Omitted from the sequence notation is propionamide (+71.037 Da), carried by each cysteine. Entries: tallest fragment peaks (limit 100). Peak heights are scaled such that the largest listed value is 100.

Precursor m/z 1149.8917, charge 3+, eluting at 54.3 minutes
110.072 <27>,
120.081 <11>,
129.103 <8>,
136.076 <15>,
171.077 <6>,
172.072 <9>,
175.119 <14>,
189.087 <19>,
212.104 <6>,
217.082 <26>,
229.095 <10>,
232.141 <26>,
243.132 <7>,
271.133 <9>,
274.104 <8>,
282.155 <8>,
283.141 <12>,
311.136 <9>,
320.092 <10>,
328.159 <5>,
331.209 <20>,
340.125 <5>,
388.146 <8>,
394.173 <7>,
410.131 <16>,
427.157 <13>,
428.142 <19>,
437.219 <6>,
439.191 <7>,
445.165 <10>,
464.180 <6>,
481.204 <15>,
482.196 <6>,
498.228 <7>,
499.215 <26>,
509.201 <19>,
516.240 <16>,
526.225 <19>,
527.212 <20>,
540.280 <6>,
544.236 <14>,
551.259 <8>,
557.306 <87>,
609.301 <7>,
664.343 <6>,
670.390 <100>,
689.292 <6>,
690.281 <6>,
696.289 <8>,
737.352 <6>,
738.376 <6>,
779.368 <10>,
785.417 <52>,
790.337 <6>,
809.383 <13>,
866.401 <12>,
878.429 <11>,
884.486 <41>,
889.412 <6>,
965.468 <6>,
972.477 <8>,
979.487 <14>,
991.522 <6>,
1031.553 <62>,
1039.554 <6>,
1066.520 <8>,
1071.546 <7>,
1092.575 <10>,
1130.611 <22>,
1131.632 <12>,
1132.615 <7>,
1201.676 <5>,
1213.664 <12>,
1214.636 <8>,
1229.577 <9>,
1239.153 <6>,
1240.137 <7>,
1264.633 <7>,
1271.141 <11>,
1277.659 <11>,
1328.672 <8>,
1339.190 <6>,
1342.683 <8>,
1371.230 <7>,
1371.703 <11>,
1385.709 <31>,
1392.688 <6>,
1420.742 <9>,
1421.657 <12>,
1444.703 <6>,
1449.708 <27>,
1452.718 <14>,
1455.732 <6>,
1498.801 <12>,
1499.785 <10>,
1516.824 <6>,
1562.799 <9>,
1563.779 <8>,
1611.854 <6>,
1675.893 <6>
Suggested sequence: SEGNGVYTVGITEHAQELLGDM(ox)VFVDLPEVGR
Confidence: 90%
Modified residues: oxidation on M22; Molecular formula: C150H235N39O52S; Monoisotopic mass: 3446.6664 Da; Precursor error: -3.8 ppm; Explained intensity: 62%; Backbone bonds with an ion: 18 of 31; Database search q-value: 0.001; Measured neutral mass: 3446.653 Da; Stretches of unproven order: S1-E2, Y7-V9, G10-L18, M22-V23, P28-E29
Fragment assignments:
  110.072 immonium H
  120.081 immonium F
  136.076 immonium Y
  172.072 internal GN
  175.119 y1
  189.087 a2
  217.082 b2
  229.095 internal GNG
  232.141 y2
  243.132 internal EL
  274.104 b3
  320.092 internal GDM(ox)
  331.209 y3
  388.146 b4
  427.157 b5-18
  428.142 b5-17
  439.191 internal TEHA
  445.165 b5
  516.240 a6
  526.225 b6-18
  527.212 b6-17
  540.280 y5-17
  544.236 b6
  557.306 y5
  670.390 y6
  689.292 b7-18
  690.281 b7-17
  785.417 y7
  790.337 b8-18
  884.486 y8
  889.412 b9-18
  1031.553 y9
  1213.664 y11-64
  1271.141 y23^2
  1277.659 y11
  1385.709 y13-64
  1392.688 y12
  1449.708 y13
  1452.718 y26^2
  1498.801 y14-64
  1562.799 y14

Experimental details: The sample was digested using trypsin. Measurements were performed with Q Exactive as the instrument.